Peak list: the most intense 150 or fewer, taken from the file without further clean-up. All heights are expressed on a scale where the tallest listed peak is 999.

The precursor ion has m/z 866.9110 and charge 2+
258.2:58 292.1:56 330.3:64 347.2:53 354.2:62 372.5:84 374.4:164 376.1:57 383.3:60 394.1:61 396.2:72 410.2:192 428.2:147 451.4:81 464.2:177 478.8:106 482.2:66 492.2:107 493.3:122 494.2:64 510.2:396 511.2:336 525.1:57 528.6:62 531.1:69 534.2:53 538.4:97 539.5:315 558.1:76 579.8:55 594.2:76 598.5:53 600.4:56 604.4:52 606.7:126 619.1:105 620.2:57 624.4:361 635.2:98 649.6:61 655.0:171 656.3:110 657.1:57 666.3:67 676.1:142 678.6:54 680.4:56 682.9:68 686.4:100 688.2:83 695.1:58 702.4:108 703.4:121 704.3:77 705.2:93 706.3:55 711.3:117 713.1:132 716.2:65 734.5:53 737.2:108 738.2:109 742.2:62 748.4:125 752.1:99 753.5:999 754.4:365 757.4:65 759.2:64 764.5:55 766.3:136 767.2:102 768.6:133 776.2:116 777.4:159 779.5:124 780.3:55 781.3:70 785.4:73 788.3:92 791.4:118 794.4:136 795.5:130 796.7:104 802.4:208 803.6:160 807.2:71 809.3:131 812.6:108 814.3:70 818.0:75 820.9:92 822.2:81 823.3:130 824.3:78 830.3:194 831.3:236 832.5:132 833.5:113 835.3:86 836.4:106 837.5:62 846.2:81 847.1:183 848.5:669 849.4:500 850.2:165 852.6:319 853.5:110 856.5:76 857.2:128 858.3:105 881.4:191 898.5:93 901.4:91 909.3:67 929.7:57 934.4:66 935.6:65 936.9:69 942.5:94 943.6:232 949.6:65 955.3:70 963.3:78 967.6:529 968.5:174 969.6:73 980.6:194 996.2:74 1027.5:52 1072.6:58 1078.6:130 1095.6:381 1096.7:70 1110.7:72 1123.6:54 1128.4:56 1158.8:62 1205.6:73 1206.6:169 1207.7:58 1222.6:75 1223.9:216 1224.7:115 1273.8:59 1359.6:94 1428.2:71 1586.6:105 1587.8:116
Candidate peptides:
* IGSC[Trioxidation]TQQDVELHVQK (fairly confident)
Modified residues: trioxidation on C4
Precursor error: -1.3 ppm
Explained intensity: 31%
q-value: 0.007
Organism: Homo sapiens
Stretches of unproven order: I1-T5, V13-K15
What each peak is: 374.4 [y3], 482.2 [a5], 492.2 [b5-18], 493.3 [y4-18], 510.2 [b5], 539.5 [y9-18^2], 624.4 [y5], 748.4 [b7-18], 753.5 [y6], 754.4 [y6 isotope], 766.3 [b7], 852.6 [y7], 853.5 [y7 isotope], 881.4 [b8], 949.6 [y8-18], 967.6 [y8], 968.5 [y8 isotope], 980.6 [b9], 1078.6 [y9-17], 1095.6 [y9], 1096.7 [y9 isotope], 1206.6 [y10-17], 1207.7 [y10-17 isotope], 1222.6 [b11], 1359.6 [b12]

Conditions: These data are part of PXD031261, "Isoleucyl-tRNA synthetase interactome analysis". The origin of the sample is Homo sapiens. Sample conditions: strain: HEK293T; material: cells; extract: anti-Flag affinity purification eluate, in-gel tryptic digest. For digestion, trypsin was used. Run on Orbitrap Fusion Lumos, fragmented with CID. Low-resolution MS/MS; allow 0.5 m/z on fragment masses.